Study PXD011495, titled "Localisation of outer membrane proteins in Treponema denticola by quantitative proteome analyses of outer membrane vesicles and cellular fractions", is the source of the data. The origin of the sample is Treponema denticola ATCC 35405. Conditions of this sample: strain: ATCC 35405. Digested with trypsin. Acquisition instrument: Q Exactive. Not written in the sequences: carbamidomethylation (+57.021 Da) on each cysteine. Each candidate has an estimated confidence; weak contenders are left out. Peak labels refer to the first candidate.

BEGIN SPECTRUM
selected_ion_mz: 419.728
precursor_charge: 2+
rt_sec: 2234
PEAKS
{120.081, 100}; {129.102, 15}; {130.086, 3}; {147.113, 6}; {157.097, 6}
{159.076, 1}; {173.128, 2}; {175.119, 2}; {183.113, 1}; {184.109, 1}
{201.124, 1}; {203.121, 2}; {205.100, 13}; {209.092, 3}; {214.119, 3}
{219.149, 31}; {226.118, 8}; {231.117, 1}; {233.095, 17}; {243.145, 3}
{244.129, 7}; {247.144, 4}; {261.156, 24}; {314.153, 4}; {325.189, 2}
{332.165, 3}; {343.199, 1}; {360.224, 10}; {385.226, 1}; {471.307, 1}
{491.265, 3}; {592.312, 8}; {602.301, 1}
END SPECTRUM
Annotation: 147.113 [y1] | 261.156 [y2] | 360.224 [y3] | 491.265 [y4] | 592.312 [y5] | 247.144 [b2] | 129.102 [y1-H2O] | 130.086 [y1-NH3] | 243.145 [y2-H2O] | 244.129 [y2-NH3] | 343.199 [y3-NH3] | 219.149 [a2] | 173.128 [int(VT-CO)] | 183.113 [int(VT-H2O)] | 201.124 [int(VT)] | 203.121 [int(MV-CO)] | 205.100 [int(TM-CO)] | 214.119 [int(VN)] | 231.117 [int(MV)] | 233.095 [int(TM)] | 314.153 [int(VTM-H2O)] | 332.165 [int(VTM)] | 120.081 [immonium F]
Leading candidate: FVTMVNK (prob. 0.99)
PTMs: none; Chemical formula: C38H63N9O10S; Theoretical neutral mass: 837.4419 Da; Intensity explained: 91%; Stretches of unproven order: F1-V2